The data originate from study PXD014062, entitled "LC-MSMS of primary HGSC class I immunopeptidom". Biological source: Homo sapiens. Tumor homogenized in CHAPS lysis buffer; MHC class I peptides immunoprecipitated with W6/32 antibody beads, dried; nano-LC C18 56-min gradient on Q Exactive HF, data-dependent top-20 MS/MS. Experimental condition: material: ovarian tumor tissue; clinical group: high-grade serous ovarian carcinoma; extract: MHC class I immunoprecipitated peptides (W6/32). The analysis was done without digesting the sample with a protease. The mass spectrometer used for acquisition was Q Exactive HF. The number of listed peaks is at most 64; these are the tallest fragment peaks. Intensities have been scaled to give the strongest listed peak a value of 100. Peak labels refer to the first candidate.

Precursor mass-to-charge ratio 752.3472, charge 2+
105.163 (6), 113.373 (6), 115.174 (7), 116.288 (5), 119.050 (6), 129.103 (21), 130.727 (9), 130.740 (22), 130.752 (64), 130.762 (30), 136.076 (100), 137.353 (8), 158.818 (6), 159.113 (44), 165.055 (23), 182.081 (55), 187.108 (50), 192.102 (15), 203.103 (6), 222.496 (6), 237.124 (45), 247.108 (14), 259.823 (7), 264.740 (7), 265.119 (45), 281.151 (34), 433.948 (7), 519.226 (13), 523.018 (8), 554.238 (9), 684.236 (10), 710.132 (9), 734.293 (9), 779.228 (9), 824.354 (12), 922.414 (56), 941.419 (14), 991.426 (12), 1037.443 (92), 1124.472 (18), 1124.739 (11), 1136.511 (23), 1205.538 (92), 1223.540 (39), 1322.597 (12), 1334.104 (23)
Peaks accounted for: {"182.081": "y1", "281.151": "y2", "265.119": "b2", "922.414": "b8", "1037.443": "b9", "519.226": "b9++", "1136.511": "b10", "1223.540": "b11", "1322.597": "b12", "247.108": "b2-H2O", "1205.538": "b11-H2O", "237.124": "a2", "159.113": "int VS-CO", "187.108": "int VS", "136.076": "imm. Y"}
Possible peptides: {"YTEEGKDVDVSVY": "very strong"}
Modifications: none | Elemental formula: C66H98N14O26 | Calculated mass: 1502.6777 Da | Share of listed intensity explained: 64% | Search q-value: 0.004